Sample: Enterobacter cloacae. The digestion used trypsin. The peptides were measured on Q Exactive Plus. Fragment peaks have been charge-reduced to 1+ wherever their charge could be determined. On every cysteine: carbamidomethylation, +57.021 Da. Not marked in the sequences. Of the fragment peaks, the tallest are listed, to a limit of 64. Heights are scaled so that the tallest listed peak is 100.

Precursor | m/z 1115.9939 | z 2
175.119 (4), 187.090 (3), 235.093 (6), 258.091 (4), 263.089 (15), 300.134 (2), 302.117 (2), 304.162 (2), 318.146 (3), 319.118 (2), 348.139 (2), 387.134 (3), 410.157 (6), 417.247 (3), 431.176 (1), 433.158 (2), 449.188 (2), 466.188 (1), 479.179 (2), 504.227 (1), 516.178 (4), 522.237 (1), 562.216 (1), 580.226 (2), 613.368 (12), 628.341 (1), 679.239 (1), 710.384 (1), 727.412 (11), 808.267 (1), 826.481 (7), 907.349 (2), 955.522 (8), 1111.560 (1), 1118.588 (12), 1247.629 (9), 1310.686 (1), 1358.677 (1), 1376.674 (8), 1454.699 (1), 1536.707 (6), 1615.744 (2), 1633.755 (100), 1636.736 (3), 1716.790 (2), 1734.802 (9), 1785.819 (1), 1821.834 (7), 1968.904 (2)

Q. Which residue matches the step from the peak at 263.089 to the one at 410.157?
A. The match is phenylalanine (F): gap 147.068, residue mass 147.068.

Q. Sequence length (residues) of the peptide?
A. Length: 18 residues.

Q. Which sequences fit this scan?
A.
1. MMFSTPCEEYEVNPVLER (confidence 99%)

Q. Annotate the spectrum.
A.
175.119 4 y1
187.090 3 unassigned
235.093 6 a2
258.091 4 internal-PC
263.089 15 b2
300.134 2 unassigned
302.117 2 unassigned
304.162 2 y2
318.146 3 unassigned
319.118 2 unassigned
348.139 2 unassigned
387.134 3 internal-PCE
410.157 6 b3
417.247 3 y3
431.176 1 unassigned
433.158 2 unassigned
449.188 2 unassigned
466.188 1 unassigned
479.179 2 b4-H2O
504.227 1 unassigned
516.178 4 internal-PCEE
522.237 1 unassigned
562.216 1 unassigned
580.226 2 b5-H2O
613.368 12 y5
628.341 1 unassigned
679.239 1 internal-PCEEY
710.384 1 y6-NH3
727.412 11 y6
808.267 1 unassigned
826.481 7 y7
907.349 2 unassigned
955.522 8 y8
1111.560 1 unassigned
1118.588 12 y9
1247.629 9 y10
1310.686 1 unassigned
1358.677 1 unassigned
1376.674 8 y11
1454.699 1 unassigned
1536.707 6 y12
1615.744 2 y13-H2O
1633.755 100 y13
1636.736 3 unassigned
1716.790 2 y14-H2O
1734.802 9 y14
1785.819 1 unassigned
1821.834 7 y15
1968.904 2 y16

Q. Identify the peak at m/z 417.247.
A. What appears at m/z 417.247 is y3, namely the last 3 residues (LER), charge 1+.

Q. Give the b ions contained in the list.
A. b2 and b3.

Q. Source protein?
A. Citrate synthase (gltA, A0A144D991), residues 201 to 218; it is shared, with other genes numbering 7.

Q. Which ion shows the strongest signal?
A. mz=1633.755; ion=y13; description=the last 13 residues (PCEEYEVNPVLER), charge 1+